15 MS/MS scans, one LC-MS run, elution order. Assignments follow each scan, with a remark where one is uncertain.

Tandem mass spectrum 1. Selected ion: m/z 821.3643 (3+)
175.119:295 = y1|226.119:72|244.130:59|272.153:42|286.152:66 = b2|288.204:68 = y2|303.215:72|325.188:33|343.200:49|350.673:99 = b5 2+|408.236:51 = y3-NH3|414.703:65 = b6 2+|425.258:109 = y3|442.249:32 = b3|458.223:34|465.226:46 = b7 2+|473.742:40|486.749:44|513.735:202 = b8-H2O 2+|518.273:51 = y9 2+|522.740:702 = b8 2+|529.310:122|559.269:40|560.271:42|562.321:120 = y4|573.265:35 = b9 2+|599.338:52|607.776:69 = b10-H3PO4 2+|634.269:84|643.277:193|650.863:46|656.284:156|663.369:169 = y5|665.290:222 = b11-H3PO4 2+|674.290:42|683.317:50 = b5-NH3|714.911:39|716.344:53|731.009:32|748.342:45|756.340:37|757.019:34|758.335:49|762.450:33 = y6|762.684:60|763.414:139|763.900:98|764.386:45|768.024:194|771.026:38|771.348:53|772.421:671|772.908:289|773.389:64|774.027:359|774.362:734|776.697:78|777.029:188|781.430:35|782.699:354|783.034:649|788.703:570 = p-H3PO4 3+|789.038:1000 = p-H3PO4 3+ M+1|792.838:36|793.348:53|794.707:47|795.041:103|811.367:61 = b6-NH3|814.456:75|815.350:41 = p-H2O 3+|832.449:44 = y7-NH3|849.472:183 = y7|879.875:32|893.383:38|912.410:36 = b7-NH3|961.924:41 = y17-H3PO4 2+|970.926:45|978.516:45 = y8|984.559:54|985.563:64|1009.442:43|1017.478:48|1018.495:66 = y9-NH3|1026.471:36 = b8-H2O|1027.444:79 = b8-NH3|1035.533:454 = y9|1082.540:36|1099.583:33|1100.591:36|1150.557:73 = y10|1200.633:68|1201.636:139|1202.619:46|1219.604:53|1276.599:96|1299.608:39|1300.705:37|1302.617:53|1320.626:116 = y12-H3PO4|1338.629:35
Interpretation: ERREEQTDTS[Phospho]DGESVTHHIR - 0.95; ERREEQTDT[Phospho]SDGESVTHHIR - 0.05
Backbone bonds with an ion: 17 of 19; From protein: Guanine nucleotide-binding protein-like 1 (Gnl1, P36916); Order taken from the database: E1-R2

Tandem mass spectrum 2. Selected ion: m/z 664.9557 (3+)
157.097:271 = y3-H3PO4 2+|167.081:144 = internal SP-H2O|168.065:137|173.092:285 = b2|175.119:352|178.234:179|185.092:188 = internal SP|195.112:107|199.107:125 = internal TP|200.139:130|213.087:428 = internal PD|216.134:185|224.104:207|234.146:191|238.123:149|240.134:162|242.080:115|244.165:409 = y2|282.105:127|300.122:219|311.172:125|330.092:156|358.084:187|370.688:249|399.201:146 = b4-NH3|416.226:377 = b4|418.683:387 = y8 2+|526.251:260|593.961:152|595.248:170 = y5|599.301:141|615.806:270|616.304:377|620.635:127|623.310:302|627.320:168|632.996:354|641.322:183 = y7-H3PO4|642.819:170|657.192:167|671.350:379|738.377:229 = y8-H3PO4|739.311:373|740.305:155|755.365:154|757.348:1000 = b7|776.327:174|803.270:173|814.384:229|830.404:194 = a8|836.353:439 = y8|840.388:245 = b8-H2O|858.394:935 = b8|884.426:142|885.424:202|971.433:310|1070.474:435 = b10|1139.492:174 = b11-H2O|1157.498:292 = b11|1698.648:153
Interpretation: TASRPEDTPDSPSGPSS[Phospho]PK - 0.95
Backbone bonds with an ion: 8 of 18; From protein: F-actin-uncapping protein LRRC16A (Carmil1, Q6EDY6); Order taken from the database: T1-A2, S3-R4, P5-D7, P9-D10, P12-G14, P15-S17, P18-K19

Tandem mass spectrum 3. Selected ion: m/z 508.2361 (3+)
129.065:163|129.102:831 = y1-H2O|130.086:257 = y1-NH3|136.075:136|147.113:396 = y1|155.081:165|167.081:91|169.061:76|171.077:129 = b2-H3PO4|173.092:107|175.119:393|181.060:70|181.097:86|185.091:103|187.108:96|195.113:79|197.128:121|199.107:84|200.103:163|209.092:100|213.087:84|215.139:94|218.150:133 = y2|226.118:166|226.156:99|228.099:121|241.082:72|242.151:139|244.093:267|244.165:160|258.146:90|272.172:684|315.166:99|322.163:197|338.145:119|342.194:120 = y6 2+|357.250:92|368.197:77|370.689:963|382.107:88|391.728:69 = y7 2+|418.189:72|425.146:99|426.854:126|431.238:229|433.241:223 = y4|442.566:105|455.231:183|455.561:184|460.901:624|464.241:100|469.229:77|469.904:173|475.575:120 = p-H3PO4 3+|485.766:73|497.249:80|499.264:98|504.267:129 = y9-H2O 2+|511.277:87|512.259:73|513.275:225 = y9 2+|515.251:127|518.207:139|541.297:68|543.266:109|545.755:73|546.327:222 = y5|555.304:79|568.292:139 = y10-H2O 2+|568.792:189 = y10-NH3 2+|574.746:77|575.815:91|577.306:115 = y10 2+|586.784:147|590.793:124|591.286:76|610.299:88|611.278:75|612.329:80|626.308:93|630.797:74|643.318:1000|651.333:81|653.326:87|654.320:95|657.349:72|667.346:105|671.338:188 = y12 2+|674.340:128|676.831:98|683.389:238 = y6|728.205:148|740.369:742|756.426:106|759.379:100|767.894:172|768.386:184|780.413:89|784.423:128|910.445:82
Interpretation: T[Phospho]STQENVHLSQAK - 0.60; TS[Phospho]TQENVHLSQAK - 0.35
From protein: Membrane-bound glycerophospholipid O-acyltransferase 2 (Mboat2, Q8R3I2)

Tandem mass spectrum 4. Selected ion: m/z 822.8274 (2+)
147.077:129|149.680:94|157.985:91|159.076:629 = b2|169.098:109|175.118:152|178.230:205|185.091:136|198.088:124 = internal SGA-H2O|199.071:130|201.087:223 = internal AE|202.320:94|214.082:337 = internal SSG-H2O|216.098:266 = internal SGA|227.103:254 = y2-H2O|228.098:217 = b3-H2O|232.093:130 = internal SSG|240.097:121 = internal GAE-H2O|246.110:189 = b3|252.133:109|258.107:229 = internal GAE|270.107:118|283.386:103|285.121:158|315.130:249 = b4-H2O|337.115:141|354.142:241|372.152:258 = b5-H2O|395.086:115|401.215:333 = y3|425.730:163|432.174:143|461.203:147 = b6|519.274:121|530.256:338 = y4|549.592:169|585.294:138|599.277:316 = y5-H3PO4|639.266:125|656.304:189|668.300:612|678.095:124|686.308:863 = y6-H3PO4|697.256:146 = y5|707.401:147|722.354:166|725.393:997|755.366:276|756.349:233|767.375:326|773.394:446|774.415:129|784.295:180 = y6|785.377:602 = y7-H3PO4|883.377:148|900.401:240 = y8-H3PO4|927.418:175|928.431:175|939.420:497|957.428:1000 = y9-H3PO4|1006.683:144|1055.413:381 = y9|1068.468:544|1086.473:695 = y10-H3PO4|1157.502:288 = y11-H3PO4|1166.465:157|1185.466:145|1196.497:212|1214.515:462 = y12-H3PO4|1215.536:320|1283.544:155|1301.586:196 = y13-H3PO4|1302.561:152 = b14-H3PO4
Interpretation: SASSGAEGDVSS[Phospho]EREP - 0.95
Backbone bonds with an ion: 8 of 15; From protein: D-aminoacyl-tRNA deacylase 1 (Dtd1, Q9DD18); Order taken from the database: S1-A2, S4-A6, G8-V10, R14-P16

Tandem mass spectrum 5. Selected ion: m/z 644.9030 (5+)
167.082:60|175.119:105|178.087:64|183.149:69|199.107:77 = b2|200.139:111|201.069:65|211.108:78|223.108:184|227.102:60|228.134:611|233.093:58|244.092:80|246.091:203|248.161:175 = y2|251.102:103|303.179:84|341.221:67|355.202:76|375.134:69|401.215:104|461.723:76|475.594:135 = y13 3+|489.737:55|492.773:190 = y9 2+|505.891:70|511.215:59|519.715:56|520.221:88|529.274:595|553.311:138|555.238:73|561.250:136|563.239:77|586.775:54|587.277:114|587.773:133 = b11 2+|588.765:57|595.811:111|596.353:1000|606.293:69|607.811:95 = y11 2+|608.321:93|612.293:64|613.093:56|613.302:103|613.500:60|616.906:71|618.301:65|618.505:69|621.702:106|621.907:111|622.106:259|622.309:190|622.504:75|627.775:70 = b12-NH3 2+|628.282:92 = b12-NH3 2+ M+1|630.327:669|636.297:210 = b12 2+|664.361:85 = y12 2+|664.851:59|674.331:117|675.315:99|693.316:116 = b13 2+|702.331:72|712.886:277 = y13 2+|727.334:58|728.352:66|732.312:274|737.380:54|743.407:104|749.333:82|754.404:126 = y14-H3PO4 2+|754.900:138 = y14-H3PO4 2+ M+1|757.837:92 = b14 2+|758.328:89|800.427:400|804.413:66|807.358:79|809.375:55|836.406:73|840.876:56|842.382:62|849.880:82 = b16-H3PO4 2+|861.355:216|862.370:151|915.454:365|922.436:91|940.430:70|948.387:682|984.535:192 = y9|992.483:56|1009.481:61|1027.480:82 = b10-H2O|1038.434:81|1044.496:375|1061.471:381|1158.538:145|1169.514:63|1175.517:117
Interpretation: TPNHDGGKHTEPNETT[Phospho]PLTEPEKGPVETK - 0.90
Backbone bonds with an ion: 10 of 28; From protein: Isoform 2 of Neural cell adhesion molecule 1 (Ncam1, P13595-2); Order taken from the database: T1-P2, N3-E11, T15-T16, T19-E20, P21-E27, T28-K29
Probably co-isolated: INISEGNC[Carbamidomethyl]PER (2+), giving 175.119 is y1, 228.134 is b2, 341.221 is b3, 401.215 is y3, 561.250 is y4, 732.312 is y6, 861.355 is y7, 948.387 is y8, 1061.471 is y9, 1175.517 is y10

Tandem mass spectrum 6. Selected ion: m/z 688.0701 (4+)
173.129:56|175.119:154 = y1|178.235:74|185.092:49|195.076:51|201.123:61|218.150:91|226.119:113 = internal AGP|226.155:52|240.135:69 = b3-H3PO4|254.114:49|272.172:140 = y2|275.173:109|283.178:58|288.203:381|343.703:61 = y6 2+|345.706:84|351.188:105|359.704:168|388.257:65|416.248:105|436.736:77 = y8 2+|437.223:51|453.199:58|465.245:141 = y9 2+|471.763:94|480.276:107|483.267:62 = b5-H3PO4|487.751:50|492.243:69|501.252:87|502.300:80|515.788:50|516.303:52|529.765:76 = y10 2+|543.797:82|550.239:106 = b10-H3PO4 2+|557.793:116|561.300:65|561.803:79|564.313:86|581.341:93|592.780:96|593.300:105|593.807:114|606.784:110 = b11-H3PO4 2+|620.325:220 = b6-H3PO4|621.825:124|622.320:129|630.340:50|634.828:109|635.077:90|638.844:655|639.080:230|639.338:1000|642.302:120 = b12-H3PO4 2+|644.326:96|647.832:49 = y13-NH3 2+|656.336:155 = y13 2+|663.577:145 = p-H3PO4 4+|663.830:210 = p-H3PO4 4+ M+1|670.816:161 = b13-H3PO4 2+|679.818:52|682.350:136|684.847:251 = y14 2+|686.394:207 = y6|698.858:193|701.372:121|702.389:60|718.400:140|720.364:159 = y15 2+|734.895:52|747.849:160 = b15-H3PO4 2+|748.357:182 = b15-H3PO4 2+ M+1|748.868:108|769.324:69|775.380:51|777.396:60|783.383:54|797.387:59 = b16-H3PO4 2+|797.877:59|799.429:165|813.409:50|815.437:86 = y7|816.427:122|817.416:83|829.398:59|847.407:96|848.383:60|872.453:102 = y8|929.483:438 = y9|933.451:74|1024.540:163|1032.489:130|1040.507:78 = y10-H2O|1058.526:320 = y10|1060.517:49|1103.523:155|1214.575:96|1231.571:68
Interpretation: GS[Phospho]LSRHPSS[Phospho]QLAGPGVEGGEGTQKPR - 0.25; GSLS[Phospho]RHPSS[Phospho]QLAGPGVEGGEGTQKPR - 0.25; GS[Phospho]LSRHPS[Phospho]SQLAGPGVEGGEGTQKPR - 0.20; GSLS[Phospho]RHPS[Phospho]SQLAGPGVEGGEGTQKPR - 0.20
From protein: Proline-rich transmembrane protein 2 (Prrt2, E9PUL5)

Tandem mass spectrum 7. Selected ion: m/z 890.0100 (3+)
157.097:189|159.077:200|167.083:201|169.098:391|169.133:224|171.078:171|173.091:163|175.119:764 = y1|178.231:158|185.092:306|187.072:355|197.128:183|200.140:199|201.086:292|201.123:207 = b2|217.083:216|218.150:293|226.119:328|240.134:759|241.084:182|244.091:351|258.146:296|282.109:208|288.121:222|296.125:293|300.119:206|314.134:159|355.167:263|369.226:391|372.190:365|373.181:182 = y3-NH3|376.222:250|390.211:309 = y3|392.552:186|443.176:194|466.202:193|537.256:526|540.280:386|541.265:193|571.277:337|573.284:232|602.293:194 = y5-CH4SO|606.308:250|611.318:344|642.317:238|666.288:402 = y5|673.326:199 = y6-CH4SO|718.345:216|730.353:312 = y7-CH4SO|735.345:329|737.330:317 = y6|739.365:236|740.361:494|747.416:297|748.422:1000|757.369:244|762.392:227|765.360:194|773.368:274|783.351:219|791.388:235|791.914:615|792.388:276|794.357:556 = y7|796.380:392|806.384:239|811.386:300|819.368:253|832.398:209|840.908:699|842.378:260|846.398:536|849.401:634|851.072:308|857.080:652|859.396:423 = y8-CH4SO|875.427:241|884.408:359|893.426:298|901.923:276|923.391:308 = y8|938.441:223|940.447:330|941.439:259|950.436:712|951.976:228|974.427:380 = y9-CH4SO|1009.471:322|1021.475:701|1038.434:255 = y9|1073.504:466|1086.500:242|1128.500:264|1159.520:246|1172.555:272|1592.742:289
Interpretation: LSS[Phospho]NC[Carbamidomethyl]SGVEGDVTDEDEGAEM[Oxidation]SQR - 0.30; LSSNC[Carbamidomethyl]SGVEGDVT[Phospho]DEDEGAEM[Oxidation]SQR - 0.30; LSSNC[Carbamidomethyl]S[Phospho]GVEGDVTDEDEGAEM[Oxidation]SQR - 0.25; LS[Phospho]SNC[Carbamidomethyl]SGVEGDVTDEDEGAEM[Oxidation]SQR - 0.05
From protein: Inactive phospholipase C-like protein 2 (Plcl2, Q8K394)

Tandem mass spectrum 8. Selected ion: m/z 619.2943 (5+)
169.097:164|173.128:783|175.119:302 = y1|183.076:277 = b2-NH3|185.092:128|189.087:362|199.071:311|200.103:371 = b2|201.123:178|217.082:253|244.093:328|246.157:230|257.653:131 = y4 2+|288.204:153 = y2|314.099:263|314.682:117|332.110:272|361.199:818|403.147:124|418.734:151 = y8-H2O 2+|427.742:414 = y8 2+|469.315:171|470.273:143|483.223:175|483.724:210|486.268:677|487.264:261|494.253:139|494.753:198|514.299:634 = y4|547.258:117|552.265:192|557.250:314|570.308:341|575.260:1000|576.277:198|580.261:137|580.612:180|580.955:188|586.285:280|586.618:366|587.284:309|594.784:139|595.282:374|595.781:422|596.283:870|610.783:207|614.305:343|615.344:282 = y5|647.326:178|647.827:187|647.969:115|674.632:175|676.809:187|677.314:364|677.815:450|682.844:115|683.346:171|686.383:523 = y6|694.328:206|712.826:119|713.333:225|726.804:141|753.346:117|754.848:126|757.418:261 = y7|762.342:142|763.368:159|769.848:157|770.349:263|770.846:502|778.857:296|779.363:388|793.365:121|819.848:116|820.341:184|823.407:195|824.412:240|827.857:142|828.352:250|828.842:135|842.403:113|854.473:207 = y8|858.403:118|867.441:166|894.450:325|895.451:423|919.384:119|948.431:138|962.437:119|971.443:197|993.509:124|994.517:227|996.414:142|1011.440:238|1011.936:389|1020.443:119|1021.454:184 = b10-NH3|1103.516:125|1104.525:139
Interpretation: AQPSDNAPEKGNKS[Phospho]PSPPPDGSPAATPEIR - 0.30; AQPSDNAPEKGNKSPS[Phospho]PPPDGSPAATPEIR - 0.25; AQPSDNAPEKGNKSPSPPPDGS[Phospho]PAATPEIR - 0.20; AQPS[Phospho]DNAPEKGNKSPSPPPDGSPAATPEIR - 0.10
From protein: Myc box-dependent-interacting protein 1 (Bin1, O08539)

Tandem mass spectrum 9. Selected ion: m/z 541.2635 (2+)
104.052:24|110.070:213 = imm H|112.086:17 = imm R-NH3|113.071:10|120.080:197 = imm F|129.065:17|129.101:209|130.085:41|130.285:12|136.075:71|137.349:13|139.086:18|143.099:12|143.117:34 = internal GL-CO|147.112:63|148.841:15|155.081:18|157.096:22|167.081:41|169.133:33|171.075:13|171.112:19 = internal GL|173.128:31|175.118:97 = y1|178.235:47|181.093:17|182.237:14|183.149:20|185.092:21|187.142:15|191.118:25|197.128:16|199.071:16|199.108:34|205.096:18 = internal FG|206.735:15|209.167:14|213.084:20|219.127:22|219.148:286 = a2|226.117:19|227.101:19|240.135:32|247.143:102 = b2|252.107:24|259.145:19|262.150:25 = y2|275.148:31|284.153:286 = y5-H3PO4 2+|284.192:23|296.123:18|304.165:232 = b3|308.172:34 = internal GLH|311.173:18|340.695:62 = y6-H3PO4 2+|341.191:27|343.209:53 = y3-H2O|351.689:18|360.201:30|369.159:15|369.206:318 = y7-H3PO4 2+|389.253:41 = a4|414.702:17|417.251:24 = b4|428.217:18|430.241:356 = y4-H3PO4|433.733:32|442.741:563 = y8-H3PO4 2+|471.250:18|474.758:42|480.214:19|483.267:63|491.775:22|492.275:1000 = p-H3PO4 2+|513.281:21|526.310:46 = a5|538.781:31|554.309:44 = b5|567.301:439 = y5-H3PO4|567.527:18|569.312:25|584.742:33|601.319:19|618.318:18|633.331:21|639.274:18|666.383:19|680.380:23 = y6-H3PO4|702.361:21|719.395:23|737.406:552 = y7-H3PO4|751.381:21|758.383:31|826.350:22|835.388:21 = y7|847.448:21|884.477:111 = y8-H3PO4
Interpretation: VFGLHS[Phospho]VSR - 0.85; VFGLHSVS[Phospho]R - 0.15
Backbone bonds with an ion: 6 of 8; From protein: Dihydropyrimidinase-related protein 1 (Crmp1, P97427); Order taken from the database: V1-F2, S6-V7

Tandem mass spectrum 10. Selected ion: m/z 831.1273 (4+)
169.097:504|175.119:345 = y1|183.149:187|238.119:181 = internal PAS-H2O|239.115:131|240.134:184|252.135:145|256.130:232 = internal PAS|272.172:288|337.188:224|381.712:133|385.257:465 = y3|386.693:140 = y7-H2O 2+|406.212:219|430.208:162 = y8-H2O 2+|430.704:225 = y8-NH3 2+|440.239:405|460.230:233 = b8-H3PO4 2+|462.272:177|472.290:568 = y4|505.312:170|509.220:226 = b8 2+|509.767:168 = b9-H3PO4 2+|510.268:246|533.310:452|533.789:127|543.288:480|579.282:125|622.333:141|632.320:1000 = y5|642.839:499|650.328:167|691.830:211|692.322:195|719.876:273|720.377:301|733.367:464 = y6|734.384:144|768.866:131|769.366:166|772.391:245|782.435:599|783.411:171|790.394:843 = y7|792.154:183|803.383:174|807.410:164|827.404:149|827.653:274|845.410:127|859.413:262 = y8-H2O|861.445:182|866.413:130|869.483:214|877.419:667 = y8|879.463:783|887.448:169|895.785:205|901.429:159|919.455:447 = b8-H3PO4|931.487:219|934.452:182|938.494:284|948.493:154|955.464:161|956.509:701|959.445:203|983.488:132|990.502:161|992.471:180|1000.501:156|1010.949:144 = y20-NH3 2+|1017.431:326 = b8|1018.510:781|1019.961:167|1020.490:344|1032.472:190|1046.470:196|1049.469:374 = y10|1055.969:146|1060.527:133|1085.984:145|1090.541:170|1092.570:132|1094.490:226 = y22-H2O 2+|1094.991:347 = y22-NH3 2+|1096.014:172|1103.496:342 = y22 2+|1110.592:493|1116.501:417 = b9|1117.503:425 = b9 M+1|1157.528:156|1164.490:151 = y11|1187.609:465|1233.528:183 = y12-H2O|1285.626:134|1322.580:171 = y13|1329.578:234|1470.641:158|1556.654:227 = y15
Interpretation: S[Phospho]KKYSDVEVPASVTGHSFASDGDSGTC[Carbamidomethyl]SPLR - 0.45; SKKYS[Phospho]DVEVPASVTGHSFASDGDSGTC[Carbamidomethyl]SPLR - 0.40
From protein: Alpha-adducin (Add1, Q9QYC0)

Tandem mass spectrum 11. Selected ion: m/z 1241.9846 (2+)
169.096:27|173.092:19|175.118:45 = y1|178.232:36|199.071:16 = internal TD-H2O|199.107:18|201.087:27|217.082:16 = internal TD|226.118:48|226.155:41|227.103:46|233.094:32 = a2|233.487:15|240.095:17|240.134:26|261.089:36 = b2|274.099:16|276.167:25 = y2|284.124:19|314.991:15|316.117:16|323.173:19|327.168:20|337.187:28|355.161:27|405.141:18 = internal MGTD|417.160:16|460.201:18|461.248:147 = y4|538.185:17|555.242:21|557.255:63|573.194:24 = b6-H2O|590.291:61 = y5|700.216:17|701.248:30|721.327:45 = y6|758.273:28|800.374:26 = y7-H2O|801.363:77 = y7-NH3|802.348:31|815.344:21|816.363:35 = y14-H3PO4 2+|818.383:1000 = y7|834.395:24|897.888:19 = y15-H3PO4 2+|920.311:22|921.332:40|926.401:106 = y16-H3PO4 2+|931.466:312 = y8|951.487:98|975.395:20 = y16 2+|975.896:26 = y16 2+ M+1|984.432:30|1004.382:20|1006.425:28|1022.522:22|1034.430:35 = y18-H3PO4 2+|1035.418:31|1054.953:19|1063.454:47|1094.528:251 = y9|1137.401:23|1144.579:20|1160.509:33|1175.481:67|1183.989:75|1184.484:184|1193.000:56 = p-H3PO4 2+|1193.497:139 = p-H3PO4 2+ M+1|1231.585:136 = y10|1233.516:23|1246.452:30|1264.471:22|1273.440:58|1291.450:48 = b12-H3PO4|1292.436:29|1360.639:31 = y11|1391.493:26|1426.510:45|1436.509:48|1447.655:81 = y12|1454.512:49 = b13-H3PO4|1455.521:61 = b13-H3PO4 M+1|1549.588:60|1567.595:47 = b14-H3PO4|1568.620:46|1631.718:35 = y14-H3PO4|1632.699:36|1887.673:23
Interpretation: EMGTDGYS[Phospho]DSEHYLPMEGQTR - 0.98
Backbone bonds with an ion: 13 of 20; Order taken from the database: E1-M2, G3-D5, G6-D9, G18-Q19

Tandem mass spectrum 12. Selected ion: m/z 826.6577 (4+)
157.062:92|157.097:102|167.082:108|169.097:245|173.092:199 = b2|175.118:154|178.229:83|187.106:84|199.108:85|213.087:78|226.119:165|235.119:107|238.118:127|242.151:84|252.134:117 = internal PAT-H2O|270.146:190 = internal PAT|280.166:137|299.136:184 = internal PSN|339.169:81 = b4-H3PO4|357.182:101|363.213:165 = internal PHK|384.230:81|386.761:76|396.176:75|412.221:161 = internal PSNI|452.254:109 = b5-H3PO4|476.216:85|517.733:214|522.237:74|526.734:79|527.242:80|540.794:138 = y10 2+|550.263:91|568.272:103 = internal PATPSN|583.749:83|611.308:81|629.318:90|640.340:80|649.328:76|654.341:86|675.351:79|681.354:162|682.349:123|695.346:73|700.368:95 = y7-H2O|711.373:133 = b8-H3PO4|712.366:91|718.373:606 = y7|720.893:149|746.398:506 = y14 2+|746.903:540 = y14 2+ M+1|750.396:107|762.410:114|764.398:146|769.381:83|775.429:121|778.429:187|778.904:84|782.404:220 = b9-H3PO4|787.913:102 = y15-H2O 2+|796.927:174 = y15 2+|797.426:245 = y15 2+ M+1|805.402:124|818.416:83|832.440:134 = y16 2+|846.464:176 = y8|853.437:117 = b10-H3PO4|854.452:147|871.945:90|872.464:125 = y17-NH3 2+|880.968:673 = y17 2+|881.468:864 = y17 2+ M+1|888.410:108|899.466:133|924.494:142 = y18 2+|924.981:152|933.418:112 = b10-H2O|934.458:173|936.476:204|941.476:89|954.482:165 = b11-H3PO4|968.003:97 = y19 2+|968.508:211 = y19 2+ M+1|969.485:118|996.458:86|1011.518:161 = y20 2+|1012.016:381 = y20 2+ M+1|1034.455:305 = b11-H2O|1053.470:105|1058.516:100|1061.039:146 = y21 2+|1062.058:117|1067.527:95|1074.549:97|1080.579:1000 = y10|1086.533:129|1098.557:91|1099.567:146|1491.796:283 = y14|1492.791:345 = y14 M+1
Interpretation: TAS[Phospho]PLSTAAATMVSSSPATPSNIPHKPSQSTAK - 0.70; TASPLS[Phospho]TAAATMVSSSPATPSNIPHKPSQSTAK - 0.20; TASPLST[Phospho]AAATMVSSSPATPSNIPHKPSQSTAK - 0.10
From protein: CAP-Gly domain-containing linker protein 1 (Clip1, Q922J3)

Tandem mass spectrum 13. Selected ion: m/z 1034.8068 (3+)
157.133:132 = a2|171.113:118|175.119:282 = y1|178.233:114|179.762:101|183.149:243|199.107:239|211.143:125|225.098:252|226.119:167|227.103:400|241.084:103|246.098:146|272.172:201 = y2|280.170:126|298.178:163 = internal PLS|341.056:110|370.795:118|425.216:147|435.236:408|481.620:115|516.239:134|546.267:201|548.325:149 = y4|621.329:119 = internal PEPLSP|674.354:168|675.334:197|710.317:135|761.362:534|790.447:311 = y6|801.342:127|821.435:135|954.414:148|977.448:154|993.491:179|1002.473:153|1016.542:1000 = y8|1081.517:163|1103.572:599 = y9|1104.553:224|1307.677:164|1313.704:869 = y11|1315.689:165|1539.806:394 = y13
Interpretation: ALQSHSS[Phospho]PEC[Carbamidomethyl]KEEPEPLSPELEYIPR - 0.45; ALQSHS[Phospho]SPEC[Carbamidomethyl]KEEPEPLSPELEYIPR - 0.25; ALQS[Phospho]HSSPEC[Carbamidomethyl]KEEPEPLSPELEYIPR - 0.20
From protein: Probable thioesterase PNKD (Pnkd, Q69ZP3)

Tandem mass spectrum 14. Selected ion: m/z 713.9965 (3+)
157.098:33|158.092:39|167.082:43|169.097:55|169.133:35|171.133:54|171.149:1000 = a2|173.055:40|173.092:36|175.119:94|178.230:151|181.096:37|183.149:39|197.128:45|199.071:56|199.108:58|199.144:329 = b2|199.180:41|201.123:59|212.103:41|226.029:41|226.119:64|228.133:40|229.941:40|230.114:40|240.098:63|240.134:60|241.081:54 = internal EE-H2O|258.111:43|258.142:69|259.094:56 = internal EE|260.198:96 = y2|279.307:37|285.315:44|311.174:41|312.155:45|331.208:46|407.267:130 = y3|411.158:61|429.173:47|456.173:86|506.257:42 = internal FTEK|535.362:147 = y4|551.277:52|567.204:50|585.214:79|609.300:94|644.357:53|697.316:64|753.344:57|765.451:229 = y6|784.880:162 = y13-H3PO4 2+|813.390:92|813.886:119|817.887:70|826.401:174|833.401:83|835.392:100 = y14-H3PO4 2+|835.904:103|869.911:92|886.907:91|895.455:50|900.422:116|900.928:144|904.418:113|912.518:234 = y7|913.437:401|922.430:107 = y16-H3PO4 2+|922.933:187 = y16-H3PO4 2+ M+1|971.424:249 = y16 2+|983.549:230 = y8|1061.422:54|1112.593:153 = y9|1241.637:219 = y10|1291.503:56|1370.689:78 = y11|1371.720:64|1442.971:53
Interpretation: VVSSTS[Phospho]EEEEAFTEKFLK - 0.90; VVSST[Phospho]SEEEEAFTEKFLK - 0.05
Backbone bonds with an ion: 10 of 17; From protein: Oxidation resistance protein 1 (Oxr1, Q4KMM3); Order taken from the database: S3-E7, T13-E14, L17-K18

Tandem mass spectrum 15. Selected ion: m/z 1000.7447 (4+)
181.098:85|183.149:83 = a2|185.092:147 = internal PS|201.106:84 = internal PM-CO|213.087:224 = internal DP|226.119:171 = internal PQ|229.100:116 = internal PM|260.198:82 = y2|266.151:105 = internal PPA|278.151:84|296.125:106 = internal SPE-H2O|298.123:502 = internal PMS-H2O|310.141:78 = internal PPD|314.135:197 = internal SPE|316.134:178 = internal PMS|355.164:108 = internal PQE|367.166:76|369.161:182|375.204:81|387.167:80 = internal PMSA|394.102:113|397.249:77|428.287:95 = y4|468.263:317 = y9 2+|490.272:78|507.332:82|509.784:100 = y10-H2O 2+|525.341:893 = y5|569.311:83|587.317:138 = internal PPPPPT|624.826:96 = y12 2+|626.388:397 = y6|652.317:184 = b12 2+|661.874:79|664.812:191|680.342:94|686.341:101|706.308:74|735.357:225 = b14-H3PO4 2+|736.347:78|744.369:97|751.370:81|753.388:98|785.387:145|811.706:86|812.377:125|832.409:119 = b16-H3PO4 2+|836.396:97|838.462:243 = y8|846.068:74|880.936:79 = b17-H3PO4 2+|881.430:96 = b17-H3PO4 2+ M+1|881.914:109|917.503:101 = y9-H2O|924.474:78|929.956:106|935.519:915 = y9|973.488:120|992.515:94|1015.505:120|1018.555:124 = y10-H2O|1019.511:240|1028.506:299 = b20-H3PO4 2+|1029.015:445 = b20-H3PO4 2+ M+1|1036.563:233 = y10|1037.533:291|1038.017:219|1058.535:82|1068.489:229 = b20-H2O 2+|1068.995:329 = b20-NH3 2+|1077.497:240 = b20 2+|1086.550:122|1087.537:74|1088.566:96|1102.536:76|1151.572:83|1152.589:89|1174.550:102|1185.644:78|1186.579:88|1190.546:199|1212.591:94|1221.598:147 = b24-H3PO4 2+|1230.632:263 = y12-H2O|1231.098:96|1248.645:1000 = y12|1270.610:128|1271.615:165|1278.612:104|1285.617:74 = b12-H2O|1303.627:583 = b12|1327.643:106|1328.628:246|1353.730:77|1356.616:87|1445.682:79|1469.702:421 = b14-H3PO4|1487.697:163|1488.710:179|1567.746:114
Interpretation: IPQEPRPSPEGDPS[Phospho]PPPPPTPMSALVPDTPPDTPPALK - 0.80

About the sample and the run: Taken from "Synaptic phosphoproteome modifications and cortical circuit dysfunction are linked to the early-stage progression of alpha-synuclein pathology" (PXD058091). Sample from Mus musculus. The enzyme used for digestion was trypsin. Peptides were fragmented with HCD and the spectra were recorded on Orbitrap Fusion Lumos.